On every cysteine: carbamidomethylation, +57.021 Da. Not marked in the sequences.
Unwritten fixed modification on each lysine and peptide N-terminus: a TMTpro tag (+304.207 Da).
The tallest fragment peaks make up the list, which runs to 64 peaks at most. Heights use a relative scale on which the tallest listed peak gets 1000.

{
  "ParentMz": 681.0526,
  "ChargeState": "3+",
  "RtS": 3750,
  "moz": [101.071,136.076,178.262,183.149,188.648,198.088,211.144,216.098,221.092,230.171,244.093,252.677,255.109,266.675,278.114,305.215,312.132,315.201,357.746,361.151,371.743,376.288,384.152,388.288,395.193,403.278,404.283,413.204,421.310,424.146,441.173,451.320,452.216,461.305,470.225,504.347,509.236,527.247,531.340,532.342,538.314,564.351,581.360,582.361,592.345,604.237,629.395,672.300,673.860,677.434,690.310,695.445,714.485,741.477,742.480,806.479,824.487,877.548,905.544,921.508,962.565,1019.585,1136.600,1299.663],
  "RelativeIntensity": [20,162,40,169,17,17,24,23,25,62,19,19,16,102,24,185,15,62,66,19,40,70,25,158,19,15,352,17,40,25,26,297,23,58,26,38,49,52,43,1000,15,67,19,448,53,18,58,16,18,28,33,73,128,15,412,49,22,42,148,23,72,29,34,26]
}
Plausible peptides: {"VQPIYGGTN[-17.0265]EIMK": 0.40}
Neutral mass: 2040.136 Da
Fragment matches: 451.320 [y1] | 582.361 [y2] | 695.445 [y3] | 824.487 [y4] | 921.508 [y5] | 1136.600 [y8] | 1299.663 [y9] | 404.283 [b1] | 532.342 [b2] | 629.395 [b3] | 742.480 [b4] | 905.544 [b5] | 962.565 [b6] | 1019.585 [b7] | 564.351 [y2-H2O] | 677.434 [y3-H2O] | 806.479 [y4-H2O] | 376.288 [a1] | 504.347 [a2] | 714.485 [a4] | 877.548 [a5] | 183.149 [internal-PI-CO] | 198.088 [internal-GGT-H2O] | 211.144 [internal-PI] | 216.098 [internal-GGT] | 221.092 [internal-YG] | 278.114 [internal-YGG] | 101.071 [imm Q] | 136.076 [imm Y] | 305.215 [tag ion]

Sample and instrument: Sample: Mus musculus. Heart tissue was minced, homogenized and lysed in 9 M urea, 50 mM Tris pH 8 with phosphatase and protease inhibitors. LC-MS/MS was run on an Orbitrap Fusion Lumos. Experimental condition: material: heart. Peptides were produced with trypsin as the protease. Mass spectrometer: Orbitrap Fusion Lumos. Fragmentation method: HCD.